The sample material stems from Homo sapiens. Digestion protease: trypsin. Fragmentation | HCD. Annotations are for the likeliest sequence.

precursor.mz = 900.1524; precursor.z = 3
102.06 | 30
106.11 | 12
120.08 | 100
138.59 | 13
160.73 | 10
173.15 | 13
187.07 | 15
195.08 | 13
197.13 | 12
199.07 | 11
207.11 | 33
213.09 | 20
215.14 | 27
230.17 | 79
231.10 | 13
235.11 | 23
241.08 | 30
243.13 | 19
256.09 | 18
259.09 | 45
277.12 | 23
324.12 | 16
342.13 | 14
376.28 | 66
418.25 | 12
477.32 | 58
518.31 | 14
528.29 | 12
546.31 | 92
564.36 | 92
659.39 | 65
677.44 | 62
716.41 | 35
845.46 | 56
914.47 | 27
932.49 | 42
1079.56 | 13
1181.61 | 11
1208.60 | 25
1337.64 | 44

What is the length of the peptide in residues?
Number of residues: 20.

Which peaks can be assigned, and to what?
102.06,immonium E
120.08,immonium F
187.07,internal GE
207.11,internal SF-CO
213.09,internal ET-H2O
215.14,internal EI-CO
230.17,whole tag
231.10,internal ET
235.11,internal SF
241.08,internal EE-H2O
243.13,internal EI
259.09,internal EE
277.12,internal FE
376.28,y_1
418.25,b_2
477.32,y_2
518.31,a_3
528.29,b_3-H2O
546.31,b_3
564.36,y_3
659.39,b_4
677.44,y_4
716.41,b_5
845.46,b_6
914.47,b_7-H2O
932.49,b_7
1079.56,b_8
1208.60,b_9
1337.64,b_10

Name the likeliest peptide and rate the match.
(+229.16)-TSQIGESFEEILEETVISTK(+229.16)
Assignment confidence: very strong